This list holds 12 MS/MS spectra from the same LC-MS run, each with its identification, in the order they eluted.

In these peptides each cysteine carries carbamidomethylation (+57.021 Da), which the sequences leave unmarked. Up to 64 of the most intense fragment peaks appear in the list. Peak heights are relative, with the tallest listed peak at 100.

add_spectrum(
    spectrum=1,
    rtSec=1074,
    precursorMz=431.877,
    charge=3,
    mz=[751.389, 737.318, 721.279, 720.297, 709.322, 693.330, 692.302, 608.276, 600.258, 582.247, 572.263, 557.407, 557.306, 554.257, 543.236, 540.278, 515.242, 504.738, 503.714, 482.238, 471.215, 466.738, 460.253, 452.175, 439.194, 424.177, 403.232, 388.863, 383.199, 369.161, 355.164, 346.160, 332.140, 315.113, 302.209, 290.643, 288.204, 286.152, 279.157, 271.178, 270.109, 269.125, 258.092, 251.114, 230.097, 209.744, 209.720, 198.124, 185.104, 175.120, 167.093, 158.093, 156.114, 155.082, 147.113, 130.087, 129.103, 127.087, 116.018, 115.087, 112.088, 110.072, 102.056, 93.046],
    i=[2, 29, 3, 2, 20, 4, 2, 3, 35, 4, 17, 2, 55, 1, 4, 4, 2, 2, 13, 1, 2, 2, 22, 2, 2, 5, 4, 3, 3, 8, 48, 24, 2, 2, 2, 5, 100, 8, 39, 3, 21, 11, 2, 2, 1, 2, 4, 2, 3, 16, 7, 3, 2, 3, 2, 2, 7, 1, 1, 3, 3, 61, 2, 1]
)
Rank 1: ERPCGHPGDIR
Confidence: 99%
Other contenders: none found
Marked peaks:
| m/z | ion |
|---|---|
| 102.056 | a1 |
| 110.072 | Imm-H |
| 112.088 | Imm-R-NH3 |
| 127.087 | internal PG-CO |
| 155.082 | internal PG |
| 158.093 | y1-NH3 |
| 175.120 | y1 |
| 230.097 | internal PC-CO |
| 258.092 | internal PC |
| 269.125 | b2-NH3 |
| 270.109 | internal PGD |
| 271.178 | y2-NH3 |
| 279.157 | y5^2 |
| 286.152 | b2 |
| 288.204 | y2 |
| 315.113 | internal PCG |
| 369.161 | b6^2 |
| 388.863 | y10^3 |
| 403.232 | y3 |
| 452.175 | internal PCGH |
| 460.253 | y4 |
| 471.215 | internal RPCG |
| 503.714 | b9^2 |
| 504.738 | y9^2 |
| 515.242 | a4 |
| 540.278 | y5-NH3 |
| 543.236 | b4 |
| 557.306 | y5 |
| 572.263 | a5 |
| 582.247 | b5-H2O |
| 600.258 | b5 |
| 709.322 | a6 |
| 720.297 | b6-NH3 |
| 737.318 | b6 |
| 751.389 | y7 |

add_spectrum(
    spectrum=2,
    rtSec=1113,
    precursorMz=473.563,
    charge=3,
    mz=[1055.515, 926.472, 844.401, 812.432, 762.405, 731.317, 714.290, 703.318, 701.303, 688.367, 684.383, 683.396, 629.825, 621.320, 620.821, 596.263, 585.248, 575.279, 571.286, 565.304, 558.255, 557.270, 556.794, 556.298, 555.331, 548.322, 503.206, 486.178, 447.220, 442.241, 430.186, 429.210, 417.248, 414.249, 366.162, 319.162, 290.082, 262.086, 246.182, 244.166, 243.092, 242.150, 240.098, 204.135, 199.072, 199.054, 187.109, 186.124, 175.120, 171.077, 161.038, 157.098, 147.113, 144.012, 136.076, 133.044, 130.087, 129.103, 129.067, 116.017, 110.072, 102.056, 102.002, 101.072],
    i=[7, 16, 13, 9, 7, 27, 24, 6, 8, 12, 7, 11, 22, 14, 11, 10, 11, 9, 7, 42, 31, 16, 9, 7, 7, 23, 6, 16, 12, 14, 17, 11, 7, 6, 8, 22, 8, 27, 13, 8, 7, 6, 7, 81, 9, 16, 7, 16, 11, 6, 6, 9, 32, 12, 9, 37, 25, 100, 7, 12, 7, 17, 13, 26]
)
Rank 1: CEGRVELQQDGK
Confidence: 99%
Other contenders: none found
Marked peaks:
| m/z | ion |
|---|---|
| 101.072 | Imm-Q |
| 102.056 | Imm-E |
| 129.103 | y1-H2O |
| 130.087 | y1-NH3 |
| 133.044 | a1 |
| 147.113 | y1 |
| 186.124 | y2-H2O |
| 187.109 | y2-NH3 |
| 204.135 | y2 |
| 242.150 | internal LQ |
| 262.086 | a2 |
| 290.082 | b2 |
| 319.162 | y3 |
| 366.162 | b6^2 |
| 429.210 | y4-H2O |
| 442.241 | internal EGRV |
| 447.220 | y4 |
| 486.178 | b4-NH3 |
| 503.206 | b4 |
| 556.298 | y10-H2O^2 |
| 556.794 | y10-NH3^2 |
| 557.270 | y5-H2O |
| 558.255 | y5-NH3 |
| 565.304 | y10^2 |
| 575.279 | y5 |
| 585.248 | b5-NH3 |
| 620.821 | y11-H2O^2 |
| 621.320 | y11-H2O^2 isotope |
| 629.825 | y11^2 |
| 688.367 | y6 |
| 703.318 | a6 |
| 714.290 | b6-NH3 |
| 731.317 | b6 |
| 844.401 | b7 |

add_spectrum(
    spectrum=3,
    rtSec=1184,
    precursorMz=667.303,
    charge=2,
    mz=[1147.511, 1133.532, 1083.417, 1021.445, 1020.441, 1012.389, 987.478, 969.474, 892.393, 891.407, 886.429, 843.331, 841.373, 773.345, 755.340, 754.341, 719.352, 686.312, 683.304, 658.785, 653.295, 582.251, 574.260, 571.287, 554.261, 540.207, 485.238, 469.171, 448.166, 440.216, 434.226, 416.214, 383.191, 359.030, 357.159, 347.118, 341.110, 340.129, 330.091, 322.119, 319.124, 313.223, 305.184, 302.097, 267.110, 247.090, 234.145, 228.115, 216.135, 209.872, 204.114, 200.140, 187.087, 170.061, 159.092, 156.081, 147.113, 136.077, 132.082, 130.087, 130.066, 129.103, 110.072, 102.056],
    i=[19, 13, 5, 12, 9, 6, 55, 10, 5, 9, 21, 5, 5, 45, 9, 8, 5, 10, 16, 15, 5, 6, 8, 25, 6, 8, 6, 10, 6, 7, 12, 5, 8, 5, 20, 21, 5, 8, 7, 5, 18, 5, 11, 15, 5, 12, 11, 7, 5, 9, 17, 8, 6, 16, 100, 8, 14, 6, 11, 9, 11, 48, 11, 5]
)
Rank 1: WCTISDHEASK
Confidence: 90%
Other contenders: none found
Marked peaks:
| m/z | ion |
|---|---|
| 102.056 | Imm-E |
| 110.072 | Imm-H |
| 129.103 | y1-H2O |
| 130.087 | y1-NH3 |
| 147.113 | y1 |
| 159.092 | Imm-W |
| 216.135 | y2-H2O |
| 234.145 | y2 |
| 267.110 | internal HE |
| 305.184 | y3 |
| 319.124 | a2 |
| 322.119 | internal SDH-H2O |
| 340.129 | internal SDH |
| 347.118 | b2 |
| 416.214 | y4-H2O |
| 434.226 | y4 |
| 448.166 | b3 |
| 469.171 | internal SDHE |
| 485.238 | y9-H2O^2 |
| 554.261 | y5-NH3 |
| 571.287 | y5 |
| 574.260 | y10^2 |
| 658.785 | parent-NH3^2 |
| 686.312 | y6 |
| 755.340 | y7-H2O |
| 773.345 | y7 |
| 886.429 | y8 |
| 969.474 | y9-H2O |
| 987.478 | y9 |
| 1147.511 | y10 |
Probably co-isolated: AKLEEQAEQMR, 2+, precursor 666.84. Ions: b2 200.140, b3 313.223, y7 891.407, y8 1020.441, y9 1133.532

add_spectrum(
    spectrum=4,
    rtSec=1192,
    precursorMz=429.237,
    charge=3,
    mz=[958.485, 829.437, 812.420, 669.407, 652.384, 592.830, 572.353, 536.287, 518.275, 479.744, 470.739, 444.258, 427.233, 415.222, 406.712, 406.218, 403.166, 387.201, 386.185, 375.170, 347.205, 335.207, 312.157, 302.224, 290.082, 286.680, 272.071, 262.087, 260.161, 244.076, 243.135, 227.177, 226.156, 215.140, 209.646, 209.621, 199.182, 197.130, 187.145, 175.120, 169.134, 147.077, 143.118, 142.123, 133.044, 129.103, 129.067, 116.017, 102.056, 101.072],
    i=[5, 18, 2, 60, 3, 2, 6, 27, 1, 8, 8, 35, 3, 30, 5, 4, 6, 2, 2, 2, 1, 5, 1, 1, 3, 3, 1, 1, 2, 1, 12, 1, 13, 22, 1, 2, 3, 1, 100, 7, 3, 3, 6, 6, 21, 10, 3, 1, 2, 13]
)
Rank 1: TILECPKPATR
Confidence: 99%
Other contenders: none found
Marked peaks:
| m/z | ion |
|---|---|
| 102.056 | Imm-E |
| 133.044 | Imm-C(cam) |
| 175.120 | y1 |
| 187.145 | a2 |
| 197.130 | b2-H2O |
| 199.182 | internal IL-CO |
| 215.140 | b2 |
| 226.156 | internal PK |
| 227.177 | internal IL |
| 243.135 | internal LE |
| 262.087 | internal EC-CO |
| 272.071 | internal EC-H2O |
| 286.680 | y5^2 |
| 290.082 | internal EC |
| 335.207 | y6^2 |
| 347.205 | y3 |
| 386.185 | internal CPK |
| 403.166 | internal LEC |
| 406.218 | y7-H2O^2 |
| 406.712 | y7-NH3^2 |
| 415.222 | y7^2 |
| 427.233 | y4-NH3 |
| 444.258 | y4 |
| 470.739 | y8-H2O^2 |
| 479.744 | y8^2 |
| 536.287 | y9^2 |
| 572.353 | y5 |
| 592.830 | y10^2 |
| 652.384 | y6-NH3 |
| 669.407 | y6 |
| 829.437 | y7 |
| 958.485 | y8 |

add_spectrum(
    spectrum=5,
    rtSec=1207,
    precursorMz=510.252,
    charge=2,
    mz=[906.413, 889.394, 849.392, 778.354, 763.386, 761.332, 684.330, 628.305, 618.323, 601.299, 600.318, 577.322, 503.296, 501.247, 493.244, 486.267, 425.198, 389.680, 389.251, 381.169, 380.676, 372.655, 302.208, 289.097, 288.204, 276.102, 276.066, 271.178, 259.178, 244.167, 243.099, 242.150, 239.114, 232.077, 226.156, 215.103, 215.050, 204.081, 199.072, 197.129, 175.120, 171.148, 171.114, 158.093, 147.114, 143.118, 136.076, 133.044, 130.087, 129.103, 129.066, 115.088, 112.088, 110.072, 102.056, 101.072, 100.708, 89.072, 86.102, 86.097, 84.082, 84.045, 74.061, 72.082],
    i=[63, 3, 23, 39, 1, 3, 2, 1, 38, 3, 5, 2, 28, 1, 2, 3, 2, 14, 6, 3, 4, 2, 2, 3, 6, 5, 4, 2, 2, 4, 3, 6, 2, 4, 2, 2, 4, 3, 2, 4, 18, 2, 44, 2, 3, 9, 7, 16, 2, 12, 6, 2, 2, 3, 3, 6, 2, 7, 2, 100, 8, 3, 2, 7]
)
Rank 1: LGACDNTLR
Confidence: 99%
Other contenders: none found
Marked peaks:
| m/z | ion |
|---|---|
| 74.061 | Imm-T |
| 86.097 | Imm-L/I |
| 101.072 | internal GA-CO |
| 112.088 | Imm-R-NH3 |
| 129.066 | internal GA |
| 133.044 | Imm-C(cam) |
| 143.118 | a2 |
| 158.093 | y1-NH3 |
| 171.114 | b2 |
| 175.120 | y1 |
| 204.081 | internal AC-CO |
| 232.077 | internal AC |
| 242.150 | b3 |
| 271.178 | y2-NH3 |
| 276.066 | internal CD |
| 288.204 | y2 |
| 289.097 | internal GAC |
| 380.676 | y6-H2O^2 |
| 381.169 | y6-NH3^2 |
| 389.251 | y3 |
| 389.680 | y6^2 |
| 425.198 | y7^2 |
| 486.267 | y4-NH3 |
| 501.247 | parent-H2O^2 |
| 503.296 | y4 |
| 600.318 | y5-H2O |
| 601.299 | y5-NH3 |
| 618.323 | y5 |
| 761.332 | y6-NH3 |
| 778.354 | y6 |
| 849.392 | y7 |
| 889.394 | y8-NH3 |
| 906.413 | y8 |

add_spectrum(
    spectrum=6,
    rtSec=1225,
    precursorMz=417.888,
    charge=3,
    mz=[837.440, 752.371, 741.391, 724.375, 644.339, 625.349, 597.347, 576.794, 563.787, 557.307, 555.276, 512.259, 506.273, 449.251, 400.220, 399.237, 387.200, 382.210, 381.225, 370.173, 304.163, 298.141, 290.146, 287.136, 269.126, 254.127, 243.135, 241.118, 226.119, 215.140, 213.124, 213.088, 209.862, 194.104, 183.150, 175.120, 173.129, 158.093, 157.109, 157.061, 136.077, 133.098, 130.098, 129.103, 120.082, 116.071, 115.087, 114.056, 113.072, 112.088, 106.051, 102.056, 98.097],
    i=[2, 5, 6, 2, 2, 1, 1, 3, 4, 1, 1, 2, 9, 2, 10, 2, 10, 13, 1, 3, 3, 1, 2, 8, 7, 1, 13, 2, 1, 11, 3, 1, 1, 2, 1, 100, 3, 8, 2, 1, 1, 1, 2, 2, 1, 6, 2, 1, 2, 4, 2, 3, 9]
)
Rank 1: EAPGRSPQGPQK
Confidence: 90%
Other contenders: none found
Marked peaks:
| m/z | ion |
|---|---|
| 102.056 | a1 |
| 112.088 | Imm-R-NH3 |
| 129.103 | y1-H2O |
| 298.141 | b3 |
| 449.251 | y8^2 |
| 557.307 | y5 |
| 724.375 | y7-NH3 |
| 741.391 | y7 |

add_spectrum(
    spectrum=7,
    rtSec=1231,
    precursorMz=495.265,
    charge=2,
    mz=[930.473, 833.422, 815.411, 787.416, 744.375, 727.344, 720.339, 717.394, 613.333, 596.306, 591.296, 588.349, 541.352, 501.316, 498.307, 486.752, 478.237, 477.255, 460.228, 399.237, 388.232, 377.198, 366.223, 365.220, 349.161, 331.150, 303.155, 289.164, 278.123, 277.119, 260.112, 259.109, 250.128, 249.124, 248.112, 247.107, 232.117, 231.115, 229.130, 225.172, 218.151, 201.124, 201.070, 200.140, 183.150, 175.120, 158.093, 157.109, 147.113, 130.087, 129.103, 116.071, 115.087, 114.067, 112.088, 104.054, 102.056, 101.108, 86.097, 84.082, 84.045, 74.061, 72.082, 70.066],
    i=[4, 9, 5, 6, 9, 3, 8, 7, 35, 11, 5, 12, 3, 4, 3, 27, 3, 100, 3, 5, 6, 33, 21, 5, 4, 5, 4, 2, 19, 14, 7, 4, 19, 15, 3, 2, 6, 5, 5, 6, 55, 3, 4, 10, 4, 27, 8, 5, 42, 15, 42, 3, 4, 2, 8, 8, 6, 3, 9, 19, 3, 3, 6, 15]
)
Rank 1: RIEVDMAR
Confidence: 99%
Other contenders: none found
Marked peaks:
| m/z | ion |
|---|---|
| 72.082 | Imm-V |
| 84.045 | Imm-E-H2O |
| 86.097 | Imm-L/I |
| 102.056 | Imm-E |
| 104.054 | Imm-M |
| 112.088 | Imm-R-NH3 |
| 157.109 | y1-H2O |
| 158.093 | y1-NH3 |
| 175.120 | y1 |
| 229.130 | y2-NH3 |
| 377.198 | y3 |
| 399.237 | b3 |
| 486.752 | parent-NH3^2 |
| 498.307 | b4 |
| 591.296 | y5 |
| 596.306 | b5-NH3 |
| 613.333 | b5 |
| 720.339 | y6 |
| 727.344 | b6-NH3 |
| 744.375 | b6 |
| 787.416 | a7 |
| 815.411 | b7 |
| 833.422 | y7 |

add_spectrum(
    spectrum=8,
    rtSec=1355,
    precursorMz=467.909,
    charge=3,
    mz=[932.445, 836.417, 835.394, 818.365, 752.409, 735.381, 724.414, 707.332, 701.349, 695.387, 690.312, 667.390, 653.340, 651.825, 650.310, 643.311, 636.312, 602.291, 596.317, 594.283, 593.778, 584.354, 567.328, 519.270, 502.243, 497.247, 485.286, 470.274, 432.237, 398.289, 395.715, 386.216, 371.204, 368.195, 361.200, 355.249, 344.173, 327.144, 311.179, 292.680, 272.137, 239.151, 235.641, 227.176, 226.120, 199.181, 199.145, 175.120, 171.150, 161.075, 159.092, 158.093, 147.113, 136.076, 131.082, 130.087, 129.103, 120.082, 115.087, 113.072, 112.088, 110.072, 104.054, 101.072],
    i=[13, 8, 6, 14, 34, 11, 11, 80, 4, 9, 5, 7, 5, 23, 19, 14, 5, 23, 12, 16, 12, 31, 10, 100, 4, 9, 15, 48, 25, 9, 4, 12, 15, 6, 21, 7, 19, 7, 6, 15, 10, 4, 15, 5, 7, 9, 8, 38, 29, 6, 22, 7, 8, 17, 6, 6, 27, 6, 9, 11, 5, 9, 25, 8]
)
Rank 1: VVRDPQGMSAWR
Confidence: 99%
Other contenders: none found
Marked peaks:
| m/z | ion |
|---|---|
| 101.072 | Imm-Q |
| 104.054 | Imm-M |
| 112.088 | Imm-R-NH3 |
| 158.093 | y1-NH3 |
| 159.092 | Imm-W |
| 171.150 | a2 |
| 175.120 | y1 |
| 199.145 | b2 |
| 226.120 | internal PQ |
| 235.641 | b4^2 |
| 272.137 | internal RD |
| 344.173 | y2-NH3 |
| 355.249 | b3 |
| 361.200 | y2 |
| 368.195 | b7-NH3^2 |
| 371.204 | internal VRD |
| 432.237 | y3 |
| 470.274 | b4 |
| 497.247 | internal RDPQ |
| 502.243 | y4-NH3 |
| 519.270 | y4 |
| 567.328 | b5 |
| 593.778 | y10-NH3^2 |
| 594.283 | y10-NH3^2 isotope |
| 602.291 | y10^2 |
| 643.311 | y11-NH3^2 |
| 650.310 | y5 |
| 651.825 | y11^2 |
| 667.390 | a6 |
| 690.312 | y6-NH3 |
| 695.387 | b6 |
| 707.332 | y6 |
| 724.414 | a7 |
| 735.381 | b7-NH3 |
| 752.409 | b7 |
| 818.365 | y7-NH3 |
| 835.394 | y7 |
| 932.445 | y8 |

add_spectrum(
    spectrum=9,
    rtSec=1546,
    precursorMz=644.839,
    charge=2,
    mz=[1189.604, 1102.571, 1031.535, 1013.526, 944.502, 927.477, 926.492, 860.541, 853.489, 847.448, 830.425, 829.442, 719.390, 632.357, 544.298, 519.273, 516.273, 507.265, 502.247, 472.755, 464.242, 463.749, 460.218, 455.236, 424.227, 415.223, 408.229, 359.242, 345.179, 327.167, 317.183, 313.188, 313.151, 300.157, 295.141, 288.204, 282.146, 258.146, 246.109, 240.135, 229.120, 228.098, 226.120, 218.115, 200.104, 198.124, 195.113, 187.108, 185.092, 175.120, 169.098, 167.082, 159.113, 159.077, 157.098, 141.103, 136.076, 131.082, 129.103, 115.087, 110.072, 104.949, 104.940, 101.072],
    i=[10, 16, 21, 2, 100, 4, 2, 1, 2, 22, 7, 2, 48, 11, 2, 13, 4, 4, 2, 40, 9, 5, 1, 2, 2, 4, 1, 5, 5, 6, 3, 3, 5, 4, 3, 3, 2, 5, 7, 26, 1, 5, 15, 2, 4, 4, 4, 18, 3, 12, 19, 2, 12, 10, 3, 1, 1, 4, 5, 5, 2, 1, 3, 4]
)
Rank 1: VSASPQSLCALR
Confidence: 99%
Other contenders: none found
Marked peaks:
| m/z | ion |
|---|---|
| 101.072 | Imm-Q |
| 131.082 | internal SA-CO |
| 157.098 | internal SP-CO |
| 159.077 | internal SA |
| 159.113 | a2 |
| 167.082 | internal SP-H2O |
| 169.098 | b2-H2O |
| 175.120 | y1 |
| 185.092 | internal SP |
| 187.108 | b2 |
| 198.124 | internal PQ-CO |
| 226.120 | internal PQ |
| 228.098 | internal SAS-H2O |
| 240.135 | b3-H2O |
| 246.109 | internal SAS |
| 258.146 | b3 |
| 288.204 | y2 |
| 295.141 | internal SPQ-H2O |
| 313.151 | internal SPQ |
| 317.183 | a4 |
| 327.167 | b4-H2O |
| 345.179 | b4 |
| 359.242 | y3 |
| 415.223 | y7-H2O^2 |
| 424.227 | y7^2 |
| 463.749 | y8-H2O^2 |
| 464.242 | y8-NH3^2 |
| 472.755 | y8^2 |
| 502.247 | y4-NH3 |
| 507.265 | y9-H2O^2 |
| 516.273 | y9^2 |
| 519.273 | y4 |
| 632.357 | y5 |
| 719.390 | y6 |
| 829.442 | y7-H2O |
| 830.425 | y7-NH3 |
| 847.448 | y7 |
| 926.492 | y8-H2O |
| 927.477 | y8-NH3 |
| 944.502 | y8 |
| 1013.526 | y9-H2O |
| 1031.535 | y9 |
| 1102.571 | y10 |
| 1189.604 | y11 |

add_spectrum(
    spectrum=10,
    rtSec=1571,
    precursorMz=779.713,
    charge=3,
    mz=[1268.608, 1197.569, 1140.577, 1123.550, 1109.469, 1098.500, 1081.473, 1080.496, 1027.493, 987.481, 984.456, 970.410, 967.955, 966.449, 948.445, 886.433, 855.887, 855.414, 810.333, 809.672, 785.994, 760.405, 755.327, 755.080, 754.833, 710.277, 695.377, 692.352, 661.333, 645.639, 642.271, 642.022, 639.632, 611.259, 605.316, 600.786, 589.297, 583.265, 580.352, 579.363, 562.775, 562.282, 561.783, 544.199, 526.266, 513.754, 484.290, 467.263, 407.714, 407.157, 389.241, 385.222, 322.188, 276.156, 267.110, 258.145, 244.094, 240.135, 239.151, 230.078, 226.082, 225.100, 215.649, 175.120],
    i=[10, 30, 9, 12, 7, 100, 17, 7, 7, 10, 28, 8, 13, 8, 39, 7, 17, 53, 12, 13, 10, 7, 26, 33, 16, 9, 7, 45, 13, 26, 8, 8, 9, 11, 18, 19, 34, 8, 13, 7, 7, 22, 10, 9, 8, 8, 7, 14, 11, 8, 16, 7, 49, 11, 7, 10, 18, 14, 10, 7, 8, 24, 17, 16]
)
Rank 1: QKQVIDNENAVNEYSSELEK
Confidence: 99%
Other contenders: none found
Marked peaks:
| m/z | ion |
|---|---|
| 226.082 | internal NE-H2O |
| 230.078 | internal DN |
| 239.151 | b2-H2O |
| 240.135 | b2-NH3 |
| 244.094 | internal NE |
| 258.145 | y2-H2O |
| 276.156 | y2 |
| 385.222 | b3 |
| 389.241 | y3 |
| 407.157 | internal NEY |
| 467.263 | b4-NH3 |
| 484.290 | b4 |
| 526.266 | b9-H2O^2 |
| 561.783 | b10-H2O^2 |
| 579.363 | b5-H2O |
| 580.352 | b5-NH3 |
| 605.316 | y5 |
| 692.352 | y6 |
| 695.377 | b6-NH3 |
| 855.414 | y7 |
| 966.449 | y8-H2O |
| 967.955 | y17-H2O^2 |
| 984.456 | y8 |
| 1080.496 | y9-H2O |
| 1081.473 | y9-NH3 |
| 1098.500 | y9 |
| 1123.550 | b10-NH3 |
| 1140.577 | b10 |
| 1197.569 | y10 |
| 1268.608 | y11 |

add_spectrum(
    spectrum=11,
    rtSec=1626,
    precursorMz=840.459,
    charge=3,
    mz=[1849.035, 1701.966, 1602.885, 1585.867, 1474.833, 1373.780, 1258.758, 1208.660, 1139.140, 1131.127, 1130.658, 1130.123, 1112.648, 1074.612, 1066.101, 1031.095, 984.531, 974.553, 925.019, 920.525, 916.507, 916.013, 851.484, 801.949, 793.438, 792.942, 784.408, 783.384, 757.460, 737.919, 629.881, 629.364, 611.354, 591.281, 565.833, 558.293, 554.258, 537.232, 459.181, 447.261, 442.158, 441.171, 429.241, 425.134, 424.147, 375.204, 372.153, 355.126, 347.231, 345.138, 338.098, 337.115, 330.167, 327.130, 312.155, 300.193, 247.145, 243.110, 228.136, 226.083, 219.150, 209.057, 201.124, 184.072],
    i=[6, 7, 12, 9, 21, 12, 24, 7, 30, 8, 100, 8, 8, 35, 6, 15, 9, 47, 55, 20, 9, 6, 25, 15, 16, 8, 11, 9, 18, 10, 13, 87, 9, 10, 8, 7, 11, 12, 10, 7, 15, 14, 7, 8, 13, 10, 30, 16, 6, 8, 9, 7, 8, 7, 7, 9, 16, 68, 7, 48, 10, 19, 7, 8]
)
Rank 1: NQESLVFVQTDKPIYKPGQTVK
Confidence: 99%
Other contenders: none found
Marked peaks:
| m/z | ion |
|---|---|
| 201.124 | internal SL |
| 219.150 | internal VF-CO |
| 226.083 | b2-NH3 |
| 228.136 | internal VQ |
| 243.110 | b2 |
| 247.145 | internal VF |
| 300.193 | internal SLV |
| 312.155 | internal ESL-H2O |
| 330.167 | internal ESL |
| 347.231 | y3 |
| 355.126 | b3-NH3 |
| 372.153 | b3 |
| 375.204 | internal FVQ |
| 441.171 | b4-H2O |
| 442.158 | b4-NH3 |
| 447.261 | internal SLVF |
| 459.181 | b4 |
| 554.258 | b5-H2O |
| 565.833 | y10^2 |
| 611.354 | y6-H2O |
| 629.364 | y6 |
| 629.881 | y11^2 |
| 737.919 | y13^2 |
| 757.460 | y7 |
| 792.942 | y14-H2O^2 |
| 793.438 | y14-NH3^2 |
| 801.949 | y14^2 |
| 851.484 | y15^2 |
| 916.013 | y16-H2O^2 |
| 916.507 | y16-NH3^2 |
| 920.525 | y8 |
| 925.019 | y16^2 |
| 974.553 | y17^2 |
| 1031.095 | y18^2 |
| 1066.101 | y19-NH3^2 |
| 1074.612 | y19^2 |
| 1112.648 | y10-H2O |
| 1130.123 | y20-H2O^2 |
| 1130.658 | y10 |
| 1139.140 | y20^2 |
| 1258.758 | y11 |
| 1373.780 | y12 |
| 1474.833 | y13 |
| 1585.867 | y14-NH3 |
| 1602.885 | y14 |
| 1701.966 | y15 |
| 1849.035 | y16 |

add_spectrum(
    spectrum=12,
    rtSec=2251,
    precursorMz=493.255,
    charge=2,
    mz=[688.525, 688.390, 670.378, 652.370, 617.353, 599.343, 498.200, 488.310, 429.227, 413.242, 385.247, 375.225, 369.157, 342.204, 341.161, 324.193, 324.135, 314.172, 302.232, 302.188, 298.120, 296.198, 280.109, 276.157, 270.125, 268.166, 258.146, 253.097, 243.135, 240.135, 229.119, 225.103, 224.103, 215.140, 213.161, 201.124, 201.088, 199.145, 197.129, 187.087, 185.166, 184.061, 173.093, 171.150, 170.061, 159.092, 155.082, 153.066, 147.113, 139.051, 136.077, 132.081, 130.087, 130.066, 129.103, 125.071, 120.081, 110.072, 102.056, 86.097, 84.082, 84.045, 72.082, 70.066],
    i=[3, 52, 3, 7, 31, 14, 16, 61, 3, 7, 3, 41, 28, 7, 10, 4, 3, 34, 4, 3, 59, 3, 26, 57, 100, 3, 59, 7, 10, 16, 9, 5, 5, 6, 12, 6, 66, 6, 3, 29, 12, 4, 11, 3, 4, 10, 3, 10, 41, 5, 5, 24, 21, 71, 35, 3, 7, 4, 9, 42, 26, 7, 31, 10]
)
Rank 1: (-17.03)-QWAELVEK
Confidence: 99%
Other contenders: none found
Marked peaks:
| m/z | ion |
|---|---|
| 72.082 | Imm-V |
| 84.045 | a1 |
| 84.082 | Imm-K-NH3 |
| 86.097 | Imm-L/I |
| 102.056 | Imm-E |
| 129.103 | y1-H2O |
| 130.087 | y1-NH3 |
| 147.113 | y1 |
| 159.092 | Imm-W |
| 173.093 | internal AE-CO |
| 185.166 | internal LV-CO |
| 201.088 | internal AE |
| 201.124 | internal VE-CO |
| 213.161 | internal LV |
| 215.140 | internal EL-CO |
| 229.119 | internal VE |
| 243.135 | internal EL |
| 258.146 | y2-H2O |
| 270.125 | a2 |
| 276.157 | y2 |
| 280.109 | b2-H2O |
| 298.120 | b2 |
| 314.172 | internal AEL |
| 324.193 | internal ELV-H2O |
| 341.161 | a3 |
| 342.204 | internal ELV |
| 369.157 | b3 |
| 375.225 | y3 |
| 413.242 | internal AELV |
| 429.227 | y7-NH3^2 |
| 488.310 | y4 |
| 498.200 | b4 |
| 599.343 | y5-H2O |
| 617.353 | y5 |
| 670.378 | y6-H2O |
| 688.390 | y6 |

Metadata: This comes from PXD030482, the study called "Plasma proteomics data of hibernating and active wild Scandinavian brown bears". The sample derives from Ursus arctos arctos. Recorded for this sample: material: blood plasma (EDTA); extract: 50K MWCO filter permeate. Proteolysis: trypsin. Fragment spectra were generated by HCD and measured on Q Exactive HF.